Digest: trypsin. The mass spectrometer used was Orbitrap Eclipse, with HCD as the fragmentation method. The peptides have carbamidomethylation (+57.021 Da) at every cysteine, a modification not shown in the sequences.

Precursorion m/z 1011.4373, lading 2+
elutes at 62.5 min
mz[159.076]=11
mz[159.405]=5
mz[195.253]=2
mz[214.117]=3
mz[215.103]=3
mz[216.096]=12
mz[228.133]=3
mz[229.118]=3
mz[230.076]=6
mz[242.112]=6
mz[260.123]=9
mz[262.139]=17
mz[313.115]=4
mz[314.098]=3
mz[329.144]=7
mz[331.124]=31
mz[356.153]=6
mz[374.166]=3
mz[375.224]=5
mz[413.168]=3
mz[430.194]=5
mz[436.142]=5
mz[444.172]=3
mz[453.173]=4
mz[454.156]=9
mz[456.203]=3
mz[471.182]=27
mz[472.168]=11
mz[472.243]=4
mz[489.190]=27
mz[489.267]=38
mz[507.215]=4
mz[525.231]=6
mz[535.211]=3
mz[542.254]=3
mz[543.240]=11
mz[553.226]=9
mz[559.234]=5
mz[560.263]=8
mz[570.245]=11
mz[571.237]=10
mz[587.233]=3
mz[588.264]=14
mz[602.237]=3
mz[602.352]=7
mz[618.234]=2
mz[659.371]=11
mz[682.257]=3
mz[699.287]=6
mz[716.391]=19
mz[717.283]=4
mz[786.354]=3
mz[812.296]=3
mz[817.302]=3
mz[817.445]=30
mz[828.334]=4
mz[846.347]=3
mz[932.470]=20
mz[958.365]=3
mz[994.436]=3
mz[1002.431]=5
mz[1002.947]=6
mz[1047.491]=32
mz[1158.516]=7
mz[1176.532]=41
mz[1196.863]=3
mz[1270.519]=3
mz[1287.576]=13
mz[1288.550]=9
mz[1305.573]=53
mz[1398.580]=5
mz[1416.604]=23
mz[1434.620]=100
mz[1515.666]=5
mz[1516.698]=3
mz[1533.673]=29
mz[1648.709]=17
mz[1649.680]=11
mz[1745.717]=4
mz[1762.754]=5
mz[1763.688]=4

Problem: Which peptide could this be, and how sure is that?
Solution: SATNDVEEEDDTGGINLDK
ID confidence: very strong
Close rivals: n/a

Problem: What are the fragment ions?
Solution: 1434.620: y13 | 1305.573: y12 | 1176.532: y11 | 489.267: y4 | 1047.491: y10 | 331.124: TND internal | 817.445: y8 | 1533.673: y14 | 489.190: b5 | 471.182: b5-H2O | 1416.604: y13-H2O | 932.470: y9 | 716.391: y7 | 262.139: y2 | 1648.709: y15 | 588.264: b6 | 1287.576: y12-H2O | 216.096: TN internal | 472.168: b5-NH3 | 159.076: b2 | 570.245: b6-H2O | 659.371: y6 | 571.237: b6-NH3 | 1288.550: y12-NH3 | 260.123: b3 | 560.263: a6 | 602.352: y5 | 329.144: NDV internal | 1158.516: y11-H2O | 230.076: ND internal | 242.112: b3-H2O | 356.153: b4-H2O | 699.287: b7-H2O | 375.224: y3 | 430.194: TNDV internal | 1002.431: parent-H2O++ | 1515.666: y14-H2O | 1762.754: y16 | 472.243: y4-NH3 | 313.115: TND-H2O internal | 828.334: b8-H2O | 1745.717: y16-NH3 | 846.347: b8 | 958.365: b9-NH3 | 374.166: b4 | 215.103: DV internal | 228.133: IN internal | 229.118: VE internal